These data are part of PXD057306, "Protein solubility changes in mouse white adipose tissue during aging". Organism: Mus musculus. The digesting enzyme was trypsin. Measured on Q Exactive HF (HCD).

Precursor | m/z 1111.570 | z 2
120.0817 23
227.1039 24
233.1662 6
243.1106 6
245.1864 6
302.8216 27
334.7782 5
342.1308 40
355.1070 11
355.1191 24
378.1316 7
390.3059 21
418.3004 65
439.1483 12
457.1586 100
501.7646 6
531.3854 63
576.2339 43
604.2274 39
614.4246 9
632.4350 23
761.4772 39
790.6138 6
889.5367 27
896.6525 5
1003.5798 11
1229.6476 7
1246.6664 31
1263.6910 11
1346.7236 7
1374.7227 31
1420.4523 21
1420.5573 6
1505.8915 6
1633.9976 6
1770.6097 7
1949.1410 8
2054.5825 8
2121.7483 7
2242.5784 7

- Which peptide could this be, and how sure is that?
  [TMTpro]-ILTEQNQDQPEDDFII (confidence 99%)

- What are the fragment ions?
  y2+ at 245.1864 | b1+ at 418.3004 | b2+ at 531.3854 | b3+ at 632.4350 | b4+ at 761.4772 | b5+ at 889.5367 | b6+ at 1003.5798 | b8+ at 1246.6664 | b9+ at 1374.7227 | b3-H2O+ at 614.4246 | b8-NH3+ at 1229.6476 | a1+ at 390.3059 | a9+ at 1346.7236 | internal PE at 227.1039 | internal QN at 243.1106 | internal PED at 342.1308 | internal DDF at 378.1316 | internal PEDD at 457.1586 | internal PEDDF at 604.2274 | F immonium at 120.0817

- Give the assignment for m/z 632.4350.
  The annotation at m/z 632.4350 is b3+, which stands for the first 3 residues (ILT), charge 1+.

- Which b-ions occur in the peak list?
  b1, b2, b3, b4, b5, b6, b8 and b9.

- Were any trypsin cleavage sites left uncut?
  No, none.